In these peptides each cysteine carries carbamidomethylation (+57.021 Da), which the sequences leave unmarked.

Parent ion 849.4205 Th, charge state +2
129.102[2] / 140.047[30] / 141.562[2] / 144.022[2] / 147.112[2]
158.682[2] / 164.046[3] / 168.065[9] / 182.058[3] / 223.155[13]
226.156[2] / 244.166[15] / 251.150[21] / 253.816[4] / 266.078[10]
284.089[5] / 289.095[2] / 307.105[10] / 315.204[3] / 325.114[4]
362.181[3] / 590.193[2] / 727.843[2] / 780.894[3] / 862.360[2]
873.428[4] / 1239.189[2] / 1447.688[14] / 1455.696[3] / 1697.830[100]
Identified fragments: {"147.112": "y1 +K", "244.166": "y2 +P", "315.204": "y3 +A", "873.428": "y8", "1447.688": "y13", "780.894": "y14++ +L", "251.150": "b2 +HL", "727.843": "b13++", "129.102": "y1-H2O", "226.156": "y2-H2O", "362.181": "b3-H2O", "223.155": "a2", "1697.830": "parent"}
Rank 1: HLEETSKDVSEQAPK [90%]
Theoretical neutral mass: 1696.8268 Da
Share of listed intensity explained: 66%
Observed mass: 1696.826 Da

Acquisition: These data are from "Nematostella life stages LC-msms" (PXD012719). Sample species: Nematostella vectensis. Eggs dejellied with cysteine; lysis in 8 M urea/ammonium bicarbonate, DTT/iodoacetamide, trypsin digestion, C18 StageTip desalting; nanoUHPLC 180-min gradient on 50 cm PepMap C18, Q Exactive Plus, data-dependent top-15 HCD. Digestion was done with trypsin. Peaks come from MaxQuant's processed lists, in which most multiply charged fragments are given as 1+.